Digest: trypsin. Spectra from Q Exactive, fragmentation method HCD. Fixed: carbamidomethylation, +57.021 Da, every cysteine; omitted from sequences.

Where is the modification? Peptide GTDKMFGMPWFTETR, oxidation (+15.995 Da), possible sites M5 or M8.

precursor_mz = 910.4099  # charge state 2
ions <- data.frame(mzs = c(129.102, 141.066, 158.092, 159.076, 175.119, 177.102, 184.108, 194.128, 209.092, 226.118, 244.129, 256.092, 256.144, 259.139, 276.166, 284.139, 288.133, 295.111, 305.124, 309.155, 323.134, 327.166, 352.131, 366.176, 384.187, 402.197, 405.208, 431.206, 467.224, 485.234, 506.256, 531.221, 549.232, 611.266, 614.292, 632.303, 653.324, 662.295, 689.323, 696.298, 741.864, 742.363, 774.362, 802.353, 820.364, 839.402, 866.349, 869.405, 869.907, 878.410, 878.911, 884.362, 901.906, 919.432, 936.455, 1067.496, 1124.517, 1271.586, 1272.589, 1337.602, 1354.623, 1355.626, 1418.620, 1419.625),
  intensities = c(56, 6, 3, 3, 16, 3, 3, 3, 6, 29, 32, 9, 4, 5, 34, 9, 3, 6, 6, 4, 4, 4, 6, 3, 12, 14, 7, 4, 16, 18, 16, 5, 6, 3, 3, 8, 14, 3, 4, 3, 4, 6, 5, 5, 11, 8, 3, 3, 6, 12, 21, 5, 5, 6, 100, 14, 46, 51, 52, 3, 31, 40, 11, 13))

The ion evidence from y8 at 1067.496, y9 at 1124.517 and y10 at 1271.586 matches a modified M5 and not a modification on M8. Site assignment: M5 (GTDKM[Oxidation]FGMPWFTETR).

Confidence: secure
Labelled peaks: {"141.066": "b2-H2O", "158.092": "y1-NH3", "159.076": "b2", "175.119": "y1", "244.129": "int(DK)", "256.092": "b3-H2O", "256.144": "int(PW-CO)", "259.139": "y2-NH3", "276.166": "y2", "284.139": "int(PW)", "295.111": "int(M[Oxidation]F)", "352.131": "int(M[Oxidation]FG)", "384.187": "b4-H2O", "402.197": "b4", "405.208": "y3", "431.206": "int(PWF)", "485.234": "b5-CH4SO", "506.256": "y4", "531.221": "b5-H2O", "549.232": "b5", "632.303": "b6-CH4SO", "653.324": "y5", "689.323": "b7-CH4SO", "696.298": "b6", "820.364": "b8-CH4SO", "839.402": "y6", "866.349": "b8-H2O", "878.410": "precursor-CH4SO^2+", "878.911": "precursor-CH4SO^2+ 13C", "884.362": "b8", "919.432": "y7-NH3", "936.455": "y7", "1067.496": "y8", "1124.517": "y9", "1271.586": "y10", "1272.589": "y10 13C", "1354.623": "y11-CH4SO", "1355.626": "y11-CH4SO 13C", "1418.620": "y11", "1419.625": "y11 13C"}